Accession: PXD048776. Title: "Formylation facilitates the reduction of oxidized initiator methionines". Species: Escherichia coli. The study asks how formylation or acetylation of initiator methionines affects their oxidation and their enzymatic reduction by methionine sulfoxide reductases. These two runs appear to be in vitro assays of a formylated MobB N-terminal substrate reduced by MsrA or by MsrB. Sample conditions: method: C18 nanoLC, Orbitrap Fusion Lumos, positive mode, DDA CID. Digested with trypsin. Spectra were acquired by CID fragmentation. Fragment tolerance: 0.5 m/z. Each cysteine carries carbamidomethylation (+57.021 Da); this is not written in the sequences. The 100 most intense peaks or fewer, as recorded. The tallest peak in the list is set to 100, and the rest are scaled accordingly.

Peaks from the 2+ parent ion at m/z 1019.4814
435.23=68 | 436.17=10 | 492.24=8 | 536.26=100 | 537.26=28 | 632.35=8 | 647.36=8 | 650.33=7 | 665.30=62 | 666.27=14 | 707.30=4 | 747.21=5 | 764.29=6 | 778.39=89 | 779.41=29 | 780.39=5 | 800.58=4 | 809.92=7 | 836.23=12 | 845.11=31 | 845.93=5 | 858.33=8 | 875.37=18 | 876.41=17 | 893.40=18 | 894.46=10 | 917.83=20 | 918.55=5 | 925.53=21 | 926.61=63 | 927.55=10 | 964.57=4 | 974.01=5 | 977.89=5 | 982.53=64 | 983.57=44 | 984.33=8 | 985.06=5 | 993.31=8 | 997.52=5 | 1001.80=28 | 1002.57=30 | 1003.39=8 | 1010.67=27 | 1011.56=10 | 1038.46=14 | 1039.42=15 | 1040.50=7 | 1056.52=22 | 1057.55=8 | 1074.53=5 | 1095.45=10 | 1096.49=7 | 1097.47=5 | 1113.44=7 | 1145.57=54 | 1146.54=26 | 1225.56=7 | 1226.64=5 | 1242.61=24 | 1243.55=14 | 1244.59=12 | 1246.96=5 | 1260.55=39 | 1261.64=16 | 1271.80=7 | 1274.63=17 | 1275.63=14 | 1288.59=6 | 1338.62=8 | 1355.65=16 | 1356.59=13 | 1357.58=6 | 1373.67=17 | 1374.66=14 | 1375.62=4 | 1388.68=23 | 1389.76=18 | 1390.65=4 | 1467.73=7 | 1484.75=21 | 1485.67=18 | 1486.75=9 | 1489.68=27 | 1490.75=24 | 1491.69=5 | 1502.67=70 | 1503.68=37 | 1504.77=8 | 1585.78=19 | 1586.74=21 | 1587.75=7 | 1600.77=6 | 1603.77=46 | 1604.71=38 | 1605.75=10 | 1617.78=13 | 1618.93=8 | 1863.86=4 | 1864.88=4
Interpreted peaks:
435.23  y3 +PYR
536.26  y4 +T
665.30  y5 +E
778.39  y6 +L
925.53  y7 +F
982.53  y8 +G
1145.57  y9 +Y
1274.63  y10 +E
1388.68  y11 +N
1489.68  y12 +T
1617.78  y13 +Q
845.11  y14^2 +A
926.61  y15^2 +Y
650.33  b6
764.29  b7 +N
893.40  b8 +E
1056.52  b9 +Y
1113.44  b10 +G
1260.55  b11 +F
1373.67  b12 +L
1502.67  b13 +E
1603.77  b14 +T
1863.86  b16 +PY
647.36  y5-18
964.57  y8-18
1600.77  y13-17
632.35  b6-18
747.21  b7-17
875.37  b8-18
1038.46  b9-18
1039.42  b9-17
1095.45  b10-18
1242.61  b11-18
1355.65  b12-18
1484.75  b13-18
1585.78  b14-18
1586.74  b14-17
1010.67  prec-18^2
436.17  y3 M+1
537.26  y4 M+1
666.27  y5 M+1
779.41  y6 M+1
894.46  b8 M+1
983.57  y8 M+1
1040.50  b9-17 M+1
1057.55  b9 M+1
1146.54  y9 M+1
1261.64  b11 M+1
1275.63  y10 M+1
1374.66  b12 M+1
1389.76  y11 M+1
1490.75  y12 M+1
1503.68  b13 M+1
1587.75  b14-17 M+1
1604.71  b14 M+1
1618.93  y13 M+1
1864.88  b16 M+1
Plausible peptides:
#1 SVYAQTNEYGFLETPYR: 99%
Mods: none | Theoretical neutral mass: 2036.9480 Da | Intensity explained: 79% | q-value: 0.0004 | Taxon: Escherichia coli | Measured neutral mass: 2036.948 Da